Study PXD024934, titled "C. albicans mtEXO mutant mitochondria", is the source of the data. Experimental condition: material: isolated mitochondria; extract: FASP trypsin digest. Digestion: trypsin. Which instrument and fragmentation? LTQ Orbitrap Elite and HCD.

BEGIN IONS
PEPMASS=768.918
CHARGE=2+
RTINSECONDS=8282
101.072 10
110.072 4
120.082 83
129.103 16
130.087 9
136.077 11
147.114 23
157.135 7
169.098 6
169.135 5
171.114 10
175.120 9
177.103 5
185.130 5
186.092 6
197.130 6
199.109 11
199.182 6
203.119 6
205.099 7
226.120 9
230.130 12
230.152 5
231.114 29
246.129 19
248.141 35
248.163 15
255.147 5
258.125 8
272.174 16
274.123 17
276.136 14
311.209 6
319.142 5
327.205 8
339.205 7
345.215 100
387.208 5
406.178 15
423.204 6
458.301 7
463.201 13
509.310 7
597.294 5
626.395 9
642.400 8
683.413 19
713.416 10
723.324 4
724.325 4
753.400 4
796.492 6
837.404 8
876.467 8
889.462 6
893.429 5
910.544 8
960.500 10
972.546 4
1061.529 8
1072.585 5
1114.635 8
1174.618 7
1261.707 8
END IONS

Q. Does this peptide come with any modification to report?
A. Modifications to report: none.

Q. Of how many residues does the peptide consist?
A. 14 residues.

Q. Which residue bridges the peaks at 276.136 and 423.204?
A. The interval measures 147.068 and matches phenylalanine (F), residue mass 147.068.

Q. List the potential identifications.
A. QFFGFNLGPAIPTK
Estimated probability: 99%

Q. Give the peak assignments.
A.
101.072 a(1)+
120.082 immonium F
129.103 y(1)-H2O+
130.087 y(1)-NH3+
147.114 y(1)+
157.135 AI-CO internal
169.098 PA internal
171.114 LG internal
177.103 FG-CO internal
185.130 AI internal
199.109 PT internal
205.099 FG internal
226.120 GPA internal
230.152 y(2)-H2O+
248.141 a(2)+
248.163 y(2)+
258.125 b(2)-H2O+
276.136 b(2)+
319.142 GFN internal
327.205 y(3)-H2O+
339.205 LGPA internal
345.215 y(3)+
406.178 b(3)-NH3+
423.204 b(3)+
458.301 y(4)+
463.201 b(4)-NH3+
626.395 y(6)+
683.413 y(7)+
723.324 b(6)-H2O+
796.492 y(8)+
837.404 b(7)-NH3+
893.429 b(8)-H2O+
910.544 y(9)+
1061.529 b(10)-H2O+
1114.635 y(11)+
1174.618 b(11)-H2O+
1261.707 y(12)+

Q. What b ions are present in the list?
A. b2 and b3.

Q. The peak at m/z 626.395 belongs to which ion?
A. m/z 626.395 corresponds to y(6)+, i.e. the last 6 residues (PAIPTK), charge 1+.

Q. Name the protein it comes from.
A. Uncharacterized protein (CAALFM_C700350CA, A0A1D8PQJ8), residues 340 to 353.